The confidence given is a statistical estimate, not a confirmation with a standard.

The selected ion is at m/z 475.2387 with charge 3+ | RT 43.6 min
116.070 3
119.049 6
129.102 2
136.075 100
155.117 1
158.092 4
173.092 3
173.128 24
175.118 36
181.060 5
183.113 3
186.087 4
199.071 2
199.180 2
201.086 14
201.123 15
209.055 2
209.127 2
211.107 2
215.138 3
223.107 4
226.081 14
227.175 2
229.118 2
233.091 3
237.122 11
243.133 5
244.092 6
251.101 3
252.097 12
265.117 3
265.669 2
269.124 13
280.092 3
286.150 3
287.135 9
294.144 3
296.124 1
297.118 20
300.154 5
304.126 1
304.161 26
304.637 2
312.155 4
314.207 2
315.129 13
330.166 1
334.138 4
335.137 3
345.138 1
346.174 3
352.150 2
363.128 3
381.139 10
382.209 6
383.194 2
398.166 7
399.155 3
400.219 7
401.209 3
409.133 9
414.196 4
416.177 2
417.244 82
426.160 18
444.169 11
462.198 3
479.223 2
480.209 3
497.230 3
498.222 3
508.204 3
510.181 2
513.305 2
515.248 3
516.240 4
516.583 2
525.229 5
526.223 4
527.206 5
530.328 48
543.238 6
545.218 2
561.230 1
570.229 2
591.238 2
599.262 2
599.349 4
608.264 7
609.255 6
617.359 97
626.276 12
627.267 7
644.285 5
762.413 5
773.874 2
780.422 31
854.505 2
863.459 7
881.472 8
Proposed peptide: ENAEVTYSLLER (secure)
Elemental formula: C61H98N16O23; Theoretical neutral mass: 1422.6991 Da; Precursor mass error: -3.4 ppm; Species: Homo sapiens
Ions assigned: imm Y at 136.075, y1-NH3 at 158.092, AE-CO internal at 173.092, VT-CO internal at 173.128, y1 at 175.118, VT-H2O internal at 183.113, NA internal at 186.087, LL-CO internal at 199.180, AE internal at 201.086, VT internal at 201.123, y3++ at 209.127, EV-H2O internal at 211.107, LE-CO internal at 215.138, YS-CO internal at 223.107, b2-H2O at 226.081, LL internal at 227.175, EV internal at 229.118, YS-H2O internal at 233.091, TY-CO internal at 237.122, LE internal at 243.133, b2 at 244.092, YS internal at 251.101, TY internal at 265.117, y4++ at 265.669, y2-H2O at 286.150, a3 at 287.135, b3-H2O at 297.118, AEV internal at 300.154, y2 at 304.161, EVT-H2O internal at 312.155, SLL internal at 314.207, b3 at 315.129, EVT internal at 330.166, TYS-H2O internal at 334.138, TYS internal at 352.150, y3-NH3 at 400.219, NAEV internal at 414.196, a4 at 416.177, y3 at 417.244, b4-H2O at 426.160, b4 at 444.169, y4-NH3 at 513.305, b5-H2O at 525.229, y4 at 530.328, b5 at 543.238, y5-H2O at 599.349, y5 at 617.359, b6-H2O at 626.276, b6 at 644.285, y6-H2O at 762.413, y6 at 780.422, y7-H2O at 863.459, y7 at 881.472

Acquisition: Derived from Homo sapiens. For digestion, trypsin was used. The spectra were recorded with HCD fragmentation.